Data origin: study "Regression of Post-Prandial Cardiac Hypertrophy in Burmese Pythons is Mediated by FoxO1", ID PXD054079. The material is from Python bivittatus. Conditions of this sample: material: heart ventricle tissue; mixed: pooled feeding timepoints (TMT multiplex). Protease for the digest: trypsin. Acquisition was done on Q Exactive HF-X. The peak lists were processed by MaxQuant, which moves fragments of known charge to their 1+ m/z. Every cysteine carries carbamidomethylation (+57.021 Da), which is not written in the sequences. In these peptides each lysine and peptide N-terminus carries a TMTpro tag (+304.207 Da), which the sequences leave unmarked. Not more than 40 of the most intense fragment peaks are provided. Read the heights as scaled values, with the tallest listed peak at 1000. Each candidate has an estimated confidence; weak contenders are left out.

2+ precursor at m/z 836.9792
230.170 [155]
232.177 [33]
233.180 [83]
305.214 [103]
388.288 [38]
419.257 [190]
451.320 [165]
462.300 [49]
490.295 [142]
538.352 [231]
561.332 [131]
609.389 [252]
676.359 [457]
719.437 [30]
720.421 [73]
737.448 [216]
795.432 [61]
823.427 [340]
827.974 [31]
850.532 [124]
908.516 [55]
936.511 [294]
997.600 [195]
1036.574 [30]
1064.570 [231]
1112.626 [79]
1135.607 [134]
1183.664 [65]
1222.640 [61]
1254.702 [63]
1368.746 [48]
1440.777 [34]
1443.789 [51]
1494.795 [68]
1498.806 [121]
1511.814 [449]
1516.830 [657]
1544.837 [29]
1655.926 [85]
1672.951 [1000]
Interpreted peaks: 451.320: y_1 +K; 538.352: y_2 +S; 609.389: y_3 +A; 737.448: y_4 +Q; 850.532: y_5 +I; 997.600: y_6 +F; 1112.626: y_7 +D; 1183.664: y_8 +A; 1254.702: y_9 +A; 419.257: b_1 +N; 490.295: b_2 +A; 561.332: b_3 +A; 676.359: b_4 +D; 823.427: b_5 +F; 936.511: b_6 +I; 1064.570: b_7 +Q; 1135.607: b_8 +A; 1222.640: b_9 +S; 719.437: y_4-H2O; 720.421: y_4-NH3; 462.300: a_2; 795.432: a_5; 908.516: a_6; 1036.574: a_7; 827.974: prec-H2O++; 1672.951: prec; 305.214: cleaved tag
Leading candidate: NAADFIQASK
Confidence: 0.99
Runners-up: none found
Modifications: only the fixed ones; Calculated mass: 1671.9441 Da; Mass error: -0.2 ppm; Backbone bonds with an ion: 9 of 9; Species: Python bivittatus; Precursor neutral mass: 1671.944 Da; Residues the ladder does not order: none